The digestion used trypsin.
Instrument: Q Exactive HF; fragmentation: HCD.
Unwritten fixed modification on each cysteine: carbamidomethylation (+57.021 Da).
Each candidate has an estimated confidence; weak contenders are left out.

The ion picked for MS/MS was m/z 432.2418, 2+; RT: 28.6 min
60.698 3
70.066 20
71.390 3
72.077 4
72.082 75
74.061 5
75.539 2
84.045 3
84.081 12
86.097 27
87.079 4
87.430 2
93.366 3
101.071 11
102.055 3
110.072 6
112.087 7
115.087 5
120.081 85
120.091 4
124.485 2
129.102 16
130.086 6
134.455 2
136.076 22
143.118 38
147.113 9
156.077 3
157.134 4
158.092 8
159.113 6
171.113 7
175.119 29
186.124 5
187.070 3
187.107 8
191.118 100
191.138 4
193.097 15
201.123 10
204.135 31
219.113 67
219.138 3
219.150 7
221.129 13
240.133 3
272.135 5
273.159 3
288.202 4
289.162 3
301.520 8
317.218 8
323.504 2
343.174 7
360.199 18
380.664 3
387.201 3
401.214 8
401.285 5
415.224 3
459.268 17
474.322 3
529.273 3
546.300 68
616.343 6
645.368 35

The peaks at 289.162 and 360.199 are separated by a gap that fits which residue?
They sit 71.037 apart, and that matches alanine (A) (residue mass 71.037).

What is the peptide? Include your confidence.
AFVSVANR - confident, 99%

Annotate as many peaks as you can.
72.082: Imm-V; 112.087: Imm-R-17; 120.081: Imm-F; 143.118: internal VA-28; 158.092: y1-17; 159.113: internal VS-28; 171.113: internal VA; 175.119: y1; 187.107: internal VS; 191.118: a2; 219.113: b2; 272.135: y2-17; 289.162: y2; 343.174: y3-17; 360.199: y3; 387.201: b4-18; 459.268: y4; 529.273: y5-17; 546.300: y5; 645.368: y6

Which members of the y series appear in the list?
y1, y2, y3, y4, y5 and y6.

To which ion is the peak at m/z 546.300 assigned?
Identity of m/z 546.300: y5 - the last 5 residues (SVANR), charge 1+.

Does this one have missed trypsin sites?
None.